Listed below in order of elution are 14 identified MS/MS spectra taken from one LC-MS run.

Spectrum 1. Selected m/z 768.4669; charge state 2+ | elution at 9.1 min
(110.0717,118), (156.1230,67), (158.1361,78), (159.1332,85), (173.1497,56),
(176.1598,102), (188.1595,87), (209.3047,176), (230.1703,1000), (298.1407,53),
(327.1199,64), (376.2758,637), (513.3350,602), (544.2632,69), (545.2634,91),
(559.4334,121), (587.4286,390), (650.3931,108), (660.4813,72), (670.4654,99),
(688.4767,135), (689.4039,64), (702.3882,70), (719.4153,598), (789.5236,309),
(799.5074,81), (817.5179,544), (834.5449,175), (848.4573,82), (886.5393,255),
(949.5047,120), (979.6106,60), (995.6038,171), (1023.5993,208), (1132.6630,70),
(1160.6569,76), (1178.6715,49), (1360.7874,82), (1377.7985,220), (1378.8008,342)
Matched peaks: {"y1 +K[TMT6plex]": 376.2758, "y2 +H": 513.3350, "y3 +H": 650.3931, "y4 +S[Dehydrated]": 719.4153, "y5 +E": 848.4573, "y6 +T": 949.5047, "b1 +[TMT6plex]-K[TMT6plex]": 587.4286, "b2 +T": 688.4767, "b3 +E": 817.5179, "b4 +S[Dehydrated]": 886.5393, "b5 +H": 1023.5993, "b6 +H": 1160.6569, "y4-NH3": 702.3882, "b2-H2O": 670.4654, "b3-H2O": 799.5074, "a1": 559.4334, "a2": 660.4813, "a3": 789.5236, "a5": 995.6038, "a6": 1132.6630, "H immonium": 110.0717, "whole tag": 230.1703}
Match: [TMT6plex]-K[TMT6plex]TES[Dehydrated]HHK[TMT6plex] (prob. 90%)
Mods: a TMT 6/10/11-plex tag on the N-terminus, a TMT 6/10/11-plex tag on K1, dehydration on S4 and a TMT 6/10/11-plex tag on K7
Share of listed intensity explained: 75%
Cleavages seen: 6 of 6
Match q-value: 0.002
Precursor neutral mass: 1534.919 Da

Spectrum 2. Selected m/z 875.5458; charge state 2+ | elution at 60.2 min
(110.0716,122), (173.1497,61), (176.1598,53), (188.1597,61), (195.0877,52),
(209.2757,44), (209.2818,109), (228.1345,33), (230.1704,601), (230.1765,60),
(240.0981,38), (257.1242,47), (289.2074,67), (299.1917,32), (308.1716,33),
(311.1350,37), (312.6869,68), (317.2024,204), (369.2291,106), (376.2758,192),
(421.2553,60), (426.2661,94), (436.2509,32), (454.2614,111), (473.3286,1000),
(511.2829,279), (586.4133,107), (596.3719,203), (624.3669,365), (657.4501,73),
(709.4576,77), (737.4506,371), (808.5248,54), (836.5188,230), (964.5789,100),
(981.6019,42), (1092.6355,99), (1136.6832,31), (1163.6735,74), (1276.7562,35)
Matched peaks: {"y1 +K[TMT6plex]": 376.2758, "y2 +P": 473.3286, "y3 +L": 586.4133, "y4 +A": 657.4501, "b1 +[TMT6plex]-S": 317.2024, "b2 +H": 454.2614, "b3 +G": 511.2829, "b4 +L": 624.3669, "b5 +L": 737.4506, "b6 +V": 836.5188, "b7 +Q": 964.5789, "b8 +Q": 1092.6355, "b9 +A": 1163.6735, "b10 +L": 1276.7562, "b2-H2O": 436.2509, "a1": 289.2074, "a2": 426.2661, "a4": 596.3719, "a5": 709.4576, "a6": 808.5248, "int. HG": 195.0877, "int. VQ": 228.1345, "int. QQ": 257.1242, "int. HGL": 308.1716, "int. HGLL": 421.2553, "H immonium": 110.0716, "whole tag": 230.1704}
Match: [TMT6plex]-SHGLLVQQALPK[TMT6plex] with an M+1 precursor (prob. 99%)
Mods: a TMT 6/10/11-plex tag on the N-terminus and a TMT 6/10/11-plex tag on K12
Share of listed intensity explained: 86%
Cleavages seen: 11 of 11
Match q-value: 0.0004
Precursor neutral mass: 1749.077 Da (M+1 peak)

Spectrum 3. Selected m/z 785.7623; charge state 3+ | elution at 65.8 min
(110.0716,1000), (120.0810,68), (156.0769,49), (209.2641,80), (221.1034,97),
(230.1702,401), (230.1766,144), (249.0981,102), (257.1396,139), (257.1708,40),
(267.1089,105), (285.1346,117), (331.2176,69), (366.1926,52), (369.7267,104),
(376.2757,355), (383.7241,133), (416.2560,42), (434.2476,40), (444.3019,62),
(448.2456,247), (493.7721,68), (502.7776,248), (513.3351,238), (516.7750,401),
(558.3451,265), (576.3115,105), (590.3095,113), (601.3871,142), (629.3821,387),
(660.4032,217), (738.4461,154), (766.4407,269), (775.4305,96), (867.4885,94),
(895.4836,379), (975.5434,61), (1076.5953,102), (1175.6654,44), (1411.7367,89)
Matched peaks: {"y1 +K[TMT6plex]": 376.2757, "y2 +H": 513.3351, "y2++": 257.1708, "y3 +F": 660.4032, "y4 +D": 775.4305, "y6 +SL": 975.5434, "y7 +T": 1076.5953, "y8 +V": 1175.6654, "b1 +[TMT6plex]-T": 331.2176, "b2 +L": 444.3019, "b3 +N": 558.3451, "b4 +A": 629.3821, "b5 +H": 766.4407, "b5++": 383.7241, "b6 +E": 895.4836, "b6++": 448.2456, "b7++ +H": 516.7750, "b8++ +F": 590.3095, "a4": 601.3871, "a5": 738.4461, "a6": 867.4885, "int. HE-H2O": 249.0981, "int. HF-CO": 257.1396, "int. HE": 267.1089, "int. HF": 285.1346, "H immonium": 110.0716, "F immonium": 120.0810, "whole tag": 230.1702}
Match: [TMT6plex]-TLNAHEHFVTSLDFHK[TMT6plex] with an M+1 precursor (prob. 99%)
Mods: a TMT 6/10/11-plex tag on the N-terminus and a TMT 6/10/11-plex tag on K16
Share of listed intensity explained: 84%
Cleavages seen: 14 of 15
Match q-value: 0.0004
Precursor neutral mass: 2354.265 Da (M+1 peak)

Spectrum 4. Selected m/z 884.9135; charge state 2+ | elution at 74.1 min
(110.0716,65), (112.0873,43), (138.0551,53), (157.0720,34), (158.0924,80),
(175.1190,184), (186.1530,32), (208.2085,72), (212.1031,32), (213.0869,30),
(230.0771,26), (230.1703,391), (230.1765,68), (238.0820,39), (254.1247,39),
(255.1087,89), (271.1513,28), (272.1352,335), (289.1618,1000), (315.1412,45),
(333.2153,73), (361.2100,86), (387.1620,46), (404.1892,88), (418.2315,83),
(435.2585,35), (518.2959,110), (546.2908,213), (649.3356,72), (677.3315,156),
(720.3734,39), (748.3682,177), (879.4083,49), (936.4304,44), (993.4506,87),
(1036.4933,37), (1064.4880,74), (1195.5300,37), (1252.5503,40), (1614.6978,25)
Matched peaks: {"y1 +R": 175.1190, "y2 +N": 289.1618, "y3 +N[Deamidated]": 404.1892, "b1 +[TMT6plex]-M": 361.2100, "b2 +G": 418.2315, "b3 +Q": 546.2908, "b4 +M": 677.3315, "b5 +A": 748.3682, "b6 +M": 879.4083, "b7 +G": 936.4304, "b8 +G": 993.4506, "b9 +A": 1064.4880, "b10 +M": 1195.5300, "b11 +G": 1252.5503, "y1-NH3": 158.0924, "y2-H2O": 271.1513, "y2-NH3": 272.1352, "y3-NH3": 387.1620, "a1": 333.2153, "a3": 518.2959, "a4": 649.3356, "a5": 720.3734, "a9": 1036.4933, "int. N[Deamidated]N": 230.0771, "R-NH3 immonium": 112.0873, "whole tag": 230.1703}
Match: [TMT6plex]-MGQMAMGGAMGIN[Deamidated]NR (prob. 99%)
Mods: a TMT 6/10/11-plex tag on the N-terminus and deamidation on N13
Share of listed intensity explained: 85%
Cleavages seen: 14 of 14
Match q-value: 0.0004
Precursor neutral mass: 1767.812 Da

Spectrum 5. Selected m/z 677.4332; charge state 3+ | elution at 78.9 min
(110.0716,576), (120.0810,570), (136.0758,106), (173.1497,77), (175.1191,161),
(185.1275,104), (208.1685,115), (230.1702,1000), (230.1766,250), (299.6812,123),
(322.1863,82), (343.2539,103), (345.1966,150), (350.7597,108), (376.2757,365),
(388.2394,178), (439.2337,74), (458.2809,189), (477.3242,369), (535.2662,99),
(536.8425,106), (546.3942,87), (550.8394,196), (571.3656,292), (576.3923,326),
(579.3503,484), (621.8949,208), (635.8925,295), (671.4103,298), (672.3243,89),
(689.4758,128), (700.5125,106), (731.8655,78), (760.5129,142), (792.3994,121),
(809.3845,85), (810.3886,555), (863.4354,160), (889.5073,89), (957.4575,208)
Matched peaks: {"y1 +K[TMT6plex]": 376.2757, "y2 +T": 477.3242, "y3 +V": 576.3923, "y4 +I": 689.4758, "y5 +A": 760.5129, "b1 +[TMT6plex]-L": 343.2539, "b2 +K[TMT6plex]": 700.5125, "b2++": 350.7597, "b6++": 550.8394, "b7++ +G": 579.3503, "b8++ +L": 635.8925, "b9++ +A": 671.4103, "whole tag": 230.1702}
Match: [TMT6plex]-LK[TMT6plex]PSSEGLAIVTK[TMT6plex] (prob. 99%)
Mods: a TMT 6/10/11-plex tag on the N-terminus, a TMT 6/10/11-plex tag on K2 and a TMT 6/10/11-plex tag on K13
Share of listed intensity explained: 44%
Cleavages seen: 9 of 12
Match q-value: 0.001
Precursor neutral mass: 2029.278 Da
Termini: one end was not made by the enzyme

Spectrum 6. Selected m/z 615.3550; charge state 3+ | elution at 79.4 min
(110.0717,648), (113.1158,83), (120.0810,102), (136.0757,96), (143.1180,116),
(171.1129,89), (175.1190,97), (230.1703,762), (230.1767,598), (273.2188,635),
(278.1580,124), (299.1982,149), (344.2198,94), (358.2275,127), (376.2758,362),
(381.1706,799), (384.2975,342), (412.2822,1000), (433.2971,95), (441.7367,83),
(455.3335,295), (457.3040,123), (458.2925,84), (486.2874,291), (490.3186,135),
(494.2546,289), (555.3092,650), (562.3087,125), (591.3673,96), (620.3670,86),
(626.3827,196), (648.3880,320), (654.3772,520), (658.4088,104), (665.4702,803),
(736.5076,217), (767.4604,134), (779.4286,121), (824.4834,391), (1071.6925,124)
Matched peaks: {"y1 +K[TMT6plex]": 376.2758, "y2 +N": 490.3186, "y3 +T": 591.3673, "y4 +G": 648.3880, "y5 +M": 779.4286, "b2 +[TMT6plex]-AG": 358.2275, "b3 +Q": 486.2874, "b4 +S[Dehydrated]": 555.3092, "b5 +V": 654.3772, "b6 +I": 767.4604, "b7 +G": 824.4834, "a3": 458.2925, "a5": 626.3827, "whole tag": 230.1703}
Match: [TMT6plex]-AGQS[Dehydrated]VIGLQMGTNK[TMT6plex] (prob. 90%)
Mods: a TMT 6/10/11-plex tag on the N-terminus, dehydration on S4 and a TMT 6/10/11-plex tag on K14
Share of listed intensity explained: 36%
Cleavages seen: 11 of 13
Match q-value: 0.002
Precursor neutral mass: 1843.043 Da

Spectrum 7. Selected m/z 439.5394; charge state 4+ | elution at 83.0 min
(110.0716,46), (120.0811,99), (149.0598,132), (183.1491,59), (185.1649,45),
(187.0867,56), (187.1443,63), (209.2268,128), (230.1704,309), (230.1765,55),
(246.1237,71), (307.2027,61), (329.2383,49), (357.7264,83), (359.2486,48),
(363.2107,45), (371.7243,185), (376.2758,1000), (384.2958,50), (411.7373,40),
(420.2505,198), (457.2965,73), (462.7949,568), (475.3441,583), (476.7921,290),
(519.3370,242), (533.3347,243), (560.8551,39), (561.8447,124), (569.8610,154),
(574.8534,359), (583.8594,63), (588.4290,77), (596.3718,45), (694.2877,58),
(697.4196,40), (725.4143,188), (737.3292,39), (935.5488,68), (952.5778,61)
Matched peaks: {"y1 +K[TMT6plex]": 376.2758, "y2 +V": 475.3441, "y3 +L": 588.4290, "b1 +[TMT6plex]-V": 329.2383, "b2 +Q": 457.2965, "b3++ +R": 307.2027, "b4++ +E": 371.7243, "b5++ +P": 420.2505, "b6 +L": 952.5778, "b6++": 476.7921, "b7++ +L": 533.3347, "b8++ +T": 583.8594, "y1-NH3": 359.2486, "b3-NH3": 596.3718, "b4-NH3": 725.4143, "b4-NH3++": 363.2107, "b5-NH3++": 411.7373, "b6-NH3": 935.5488, "b8-H2O++": 574.8534, "whole tag": 230.1704}
Match: [TMT6plex]-VQREPLLTLVK[TMT6plex] with an M+1 precursor (prob. 99%)
Mods: a TMT 6/10/11-plex tag on the N-terminus and a TMT 6/10/11-plex tag on K11
Share of listed intensity explained: 65%
Cleavages seen: 10 of 10
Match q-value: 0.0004
Precursor neutral mass: 1754.128 Da (M+1 peak)

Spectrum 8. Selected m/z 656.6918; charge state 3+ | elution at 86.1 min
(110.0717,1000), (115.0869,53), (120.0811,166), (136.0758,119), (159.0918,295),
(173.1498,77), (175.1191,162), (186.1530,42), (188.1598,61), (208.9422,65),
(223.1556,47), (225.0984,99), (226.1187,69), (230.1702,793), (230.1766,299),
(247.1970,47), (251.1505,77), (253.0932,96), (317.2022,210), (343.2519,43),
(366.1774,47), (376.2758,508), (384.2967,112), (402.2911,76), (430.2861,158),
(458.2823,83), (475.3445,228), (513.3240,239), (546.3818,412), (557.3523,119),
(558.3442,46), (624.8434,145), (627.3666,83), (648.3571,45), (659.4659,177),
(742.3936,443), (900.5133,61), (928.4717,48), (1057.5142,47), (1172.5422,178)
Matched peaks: {"y1 +K[TMT6plex]": 376.2758, "y2 +V": 475.3445, "y3 +A": 546.3818, "y4 +L": 659.4659, "b1 +[TMT6plex]-S": 317.2022, "b2 +L": 430.2861, "b3 +T[Dehydrated]": 513.3240, "b4 +N": 627.3666, "b5 +D": 742.3936, "b6 +W": 928.4717, "b7 +E": 1057.5142, "b8 +D": 1172.5422, "a2": 402.2911, "int. HL-CO": 223.1556, "int. DH-CO": 225.0984, "int. HL": 251.1505, "int. DH": 253.0932, "int. DHL": 366.1774, "H immonium": 110.0717, "W immonium": 159.0918, "whole tag": 230.1702}
Match: [TMT6plex]-SLT[Dehydrated]NDWEDHLAVK[TMT6plex] (prob. 85%); alternatively something else (prob. 15%)
Mods: a TMT 6/10/11-plex tag on the N-terminus, dehydration on T3 and a TMT 6/10/11-plex tag on K13
Share of listed intensity explained: 74%
Cleavages seen: 12 of 12
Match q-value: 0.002
Precursor neutral mass: 1967.054 Da

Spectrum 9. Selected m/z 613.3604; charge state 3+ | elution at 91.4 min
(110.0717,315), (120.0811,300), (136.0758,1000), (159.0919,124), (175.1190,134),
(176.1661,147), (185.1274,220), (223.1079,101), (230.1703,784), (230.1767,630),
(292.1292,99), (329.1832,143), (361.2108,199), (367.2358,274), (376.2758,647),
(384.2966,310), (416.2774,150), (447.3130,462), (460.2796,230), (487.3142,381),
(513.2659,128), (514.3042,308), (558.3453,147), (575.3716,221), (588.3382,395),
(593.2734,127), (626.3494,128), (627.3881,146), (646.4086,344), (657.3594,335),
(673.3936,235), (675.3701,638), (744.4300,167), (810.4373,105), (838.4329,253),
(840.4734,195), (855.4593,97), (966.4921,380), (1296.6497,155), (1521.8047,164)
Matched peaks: {"y1 +K[TMT6plex]": 376.2758, "y2 +A": 447.3130, "y3 +Q": 575.3716, "y4 +A": 646.4086, "b1 +[TMT6plex]-M": 361.2108, "b2 +V": 460.2796, "b3 +Q": 588.3382, "b4 +S": 675.3701, "b5 +Y": 838.4329, "b6 +Q": 966.4921, "y3-NH3": 558.3453, "b4-H2O": 657.3594, "a5": 810.4373, "int. LA": 185.1274, "int. YQ": 292.1292, "Y immonium": 136.0758, "whole tag": 230.1703}
Match: [TMT6plex]-MVQSYQLLAQAK[TMT6plex] (prob. 99%)
Mods: a TMT 6/10/11-plex tag on the N-terminus and a TMT 6/10/11-plex tag on K12
Share of listed intensity explained: 57%
Cleavages seen: 10 of 11
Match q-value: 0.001
Precursor neutral mass: 1837.059 Da

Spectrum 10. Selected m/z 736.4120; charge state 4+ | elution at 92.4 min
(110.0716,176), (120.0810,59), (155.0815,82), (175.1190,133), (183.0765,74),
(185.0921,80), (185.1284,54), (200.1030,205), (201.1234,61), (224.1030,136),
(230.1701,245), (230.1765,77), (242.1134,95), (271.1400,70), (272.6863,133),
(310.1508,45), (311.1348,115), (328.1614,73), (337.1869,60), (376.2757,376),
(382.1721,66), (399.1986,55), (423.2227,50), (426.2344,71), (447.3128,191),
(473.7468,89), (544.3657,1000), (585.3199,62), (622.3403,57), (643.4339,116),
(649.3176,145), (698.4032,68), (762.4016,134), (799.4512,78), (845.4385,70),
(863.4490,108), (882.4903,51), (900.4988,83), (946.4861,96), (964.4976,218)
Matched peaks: {"y1 +K[TMT6plex]": 376.2757, "y2 +A": 447.3128, "y3 +P": 544.3657, "y3++": 272.6863, "y4 +V": 643.4339, "b4": 649.3176, "b5 +I": 762.4016, "b6 +T": 863.4490, "b7 +T": 964.4976, "b4-CH4SO": 585.3199, "b5-CH4SO": 698.4032, "b6-CH4SO": 799.4512, "b6-H2O": 845.4385, "b7-CH4SO": 900.4988, "b7-H2O": 946.4861, "int. PG": 155.0815, "int. IA": 185.1284, "int. AQ": 200.1030, "int. SI": 201.1234, "int. PGS-H2O": 224.1030, "int. PGS": 242.1134, "int. AQA": 271.1400, "int. QAQ": 328.1614, "int. AQAQ": 399.1986, "int. PGSIA": 426.2344, "whole tag": 230.1701}
Match: [TMT6plex]-M[Oxidation]QGSITTPGSIALAQAQAQAQVPAK[TMT6plex] with an M+1 precursor (prob. 90%)
Mods: a TMT 6/10/11-plex tag on the N-terminus, oxidation on M1 and a TMT 6/10/11-plex tag on K25
Share of listed intensity explained: 78%
Cleavages seen: 8 of 24
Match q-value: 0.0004
Precursor neutral mass: 2941.619 Da (M+1 peak)

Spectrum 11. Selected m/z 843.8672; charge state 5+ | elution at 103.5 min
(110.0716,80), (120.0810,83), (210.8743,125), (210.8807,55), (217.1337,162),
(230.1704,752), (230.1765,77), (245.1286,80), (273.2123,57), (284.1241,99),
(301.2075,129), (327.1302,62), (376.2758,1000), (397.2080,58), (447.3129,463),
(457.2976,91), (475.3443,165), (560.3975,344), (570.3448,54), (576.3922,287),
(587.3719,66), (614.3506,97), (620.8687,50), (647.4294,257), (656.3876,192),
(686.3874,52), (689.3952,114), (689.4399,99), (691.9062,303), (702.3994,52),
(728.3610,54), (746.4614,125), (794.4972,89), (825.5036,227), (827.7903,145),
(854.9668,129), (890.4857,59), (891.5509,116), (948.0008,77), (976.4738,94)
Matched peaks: {"y1 +K[TMT6plex]": 376.2758, "y2 +V": 475.3443, "y3 +T": 576.3922, "y4 +A": 647.4294, "y5 +F": 794.4972, "y6 +P": 891.5509, "b1 +[TMT6plex]-A": 301.2075, "b5++": 457.2976, "b7++ +PE": 570.3448, "b8++ +T": 620.8687, "b9++ +A": 656.3876, "b10++ +A": 691.9062, "b13++ +PND": 854.9668, "b14++ +A": 890.4857, "b15++ +N[Deamidated]": 948.0008, "b19+++": 827.7903, "a1": 273.2123, "int. PF-CO": 217.1337, "int. PF": 245.1286, "int. PND": 327.1302, "int. GTAK[TMT6plex]": 587.3719, "F immonium": 120.0810, "whole tag": 230.1704}
Match: [TMT6plex]-APASK[TMT6plex]PETAAPNDAN[Deamidated]GTAK[TMT6plex]PPFLSGENPFATVK[TMT6plex] with an M+2 precursor (prob. 90%)
Mods: a TMT 6/10/11-plex tag on the N-terminus, a TMT 6/10/11-plex tag on K5, deamidation on N15, a TMT 6/10/11-plex tag on K19 and a TMT 6/10/11-plex tag on K33
Share of listed intensity explained: 67%
Cleavages seen: 16 of 32
Precursor neutral mass: 4214.300 Da (M+2 peak)

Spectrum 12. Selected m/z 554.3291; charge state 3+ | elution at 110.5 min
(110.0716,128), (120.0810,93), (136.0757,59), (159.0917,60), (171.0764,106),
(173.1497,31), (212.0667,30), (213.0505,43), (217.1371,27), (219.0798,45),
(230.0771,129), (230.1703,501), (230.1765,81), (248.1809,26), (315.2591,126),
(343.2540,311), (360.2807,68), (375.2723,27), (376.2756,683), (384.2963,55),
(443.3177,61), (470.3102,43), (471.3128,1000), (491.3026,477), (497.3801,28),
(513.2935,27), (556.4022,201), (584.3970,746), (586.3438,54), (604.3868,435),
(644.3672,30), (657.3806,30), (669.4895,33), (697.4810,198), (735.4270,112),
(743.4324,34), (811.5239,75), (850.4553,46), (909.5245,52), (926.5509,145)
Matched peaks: {"y1 +K[TMT6plex]": 376.2756, "y2 +D": 491.3026, "y3 +L": 604.3868, "y4 +M": 735.4270, "y5 +N[Deamidated]": 850.4553, "b1 +[TMT6plex]-I": 343.2540, "b2 +Q": 471.3128, "b3 +L": 584.3970, "b4 +I": 697.4810, "b5 +N": 811.5239, "b6 +N[Deamidated]": 926.5509, "b6-NH3": 909.5245, "a1": 315.2591, "a2": 443.3177, "a3": 556.4022, "a4": 669.4895, "int. NN[Deamidated]": 230.0771, "whole tag": 230.1703}
Match: [TMT6plex]-IQLINN[Deamidated]MLDK[TMT6plex] (prob. 99%)
Mods: a TMT 6/10/11-plex tag on the N-terminus, deamidation on N6 and a TMT 6/10/11-plex tag on K10
Share of listed intensity explained: 83%
Cleavages seen: 9 of 9
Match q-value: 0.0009
Precursor neutral mass: 1659.965 Da

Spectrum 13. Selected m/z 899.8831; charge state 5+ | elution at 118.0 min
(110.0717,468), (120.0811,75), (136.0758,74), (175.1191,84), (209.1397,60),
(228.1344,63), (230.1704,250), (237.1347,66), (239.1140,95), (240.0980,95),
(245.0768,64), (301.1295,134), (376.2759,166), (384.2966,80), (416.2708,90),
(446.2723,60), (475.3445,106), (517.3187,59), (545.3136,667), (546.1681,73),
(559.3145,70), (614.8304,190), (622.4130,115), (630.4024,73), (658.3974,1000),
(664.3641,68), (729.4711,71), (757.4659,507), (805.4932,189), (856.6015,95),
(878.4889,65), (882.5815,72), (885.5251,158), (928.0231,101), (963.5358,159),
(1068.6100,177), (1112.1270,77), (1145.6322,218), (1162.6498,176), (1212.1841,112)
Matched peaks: {"y1 +R": 175.1191, "y4 +LAS": 446.2723, "y7 +FVI": 805.4932, "y10 +PQD": 1145.6322, "y15++": 928.0231, "y18++ +PAL": 1068.6100, "y19++ +S": 1112.1270, "y20++ +T": 1162.6498, "y21++ +V": 1212.1841, "b2 +[TMT6plex]-SV": 416.2708, "b3 +E": 545.3136, "b4 +L": 658.3974, "b5 +V": 757.4659, "b6 +Q": 885.5251, "a3": 517.3187, "a4": 630.4024, "a5": 729.4711, "int. HV-CO": 209.1397, "int. VQ": 228.1344, "int. HV": 237.1347, "int. HT": 239.1140, "int. DE": 245.0768, "int. YH": 301.1295, "H immonium": 110.0717, "F immonium": 120.0811, "Y immonium": 136.0758, "whole tag": 230.1704}
Match: [TMT6plex]-SVELVQQVDEDDAIYHVTSPALGGHTK[TMT6plex]PQDFVILASR with an M+2 precursor (prob. 90%)
Mods: a TMT 6/10/11-plex tag on the N-terminus and a TMT 6/10/11-plex tag on K27
Share of listed intensity explained: 79%
Cleavages seen: 14 of 36
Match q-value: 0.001
Precursor neutral mass: 4494.379 Da (M+2 peak)

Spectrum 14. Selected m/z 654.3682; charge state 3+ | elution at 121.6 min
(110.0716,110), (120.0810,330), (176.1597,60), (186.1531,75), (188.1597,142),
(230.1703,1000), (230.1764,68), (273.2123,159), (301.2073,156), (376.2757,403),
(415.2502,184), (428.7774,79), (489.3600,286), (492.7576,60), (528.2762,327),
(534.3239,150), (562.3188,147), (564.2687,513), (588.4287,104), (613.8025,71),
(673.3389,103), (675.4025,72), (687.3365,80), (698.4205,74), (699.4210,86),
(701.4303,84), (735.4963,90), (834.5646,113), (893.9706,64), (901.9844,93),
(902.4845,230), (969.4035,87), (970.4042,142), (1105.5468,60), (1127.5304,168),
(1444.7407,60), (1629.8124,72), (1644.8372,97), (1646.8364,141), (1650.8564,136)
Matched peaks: {"y1 +K[TMT6plex]": 376.2757, "y2 +L": 489.3600, "y3 +V": 588.4287, "y4 +F": 735.4963, "y5 +V": 834.5646, "b1 +[TMT6plex]-A": 301.2073, "b2 +N": 415.2502, "b3 +F": 562.3188, "b4 +L": 675.4025, "b8": 1127.5304, "a1": 273.2123, "a3": 534.3239, "F immonium": 120.0810, "whole tag": 230.1703}
Match: [TMT6plex]-ANFLNSNDVFVLK[TMT6plex] with a sodium ion in place of a proton (+21.982 Da) (unlocalised) (prob. 90%)
Precursor neutral mass: 1960.083 Da

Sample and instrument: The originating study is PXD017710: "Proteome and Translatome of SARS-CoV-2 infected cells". Sample organism: Homo sapiens. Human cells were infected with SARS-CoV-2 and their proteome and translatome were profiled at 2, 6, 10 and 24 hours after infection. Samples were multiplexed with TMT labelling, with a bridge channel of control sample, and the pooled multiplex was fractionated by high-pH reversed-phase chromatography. Sample conditions: run type: fraction series; material: cells; fraction: 7. Digestion was done with trypsin. Measured on Q Exactive HF (HCD).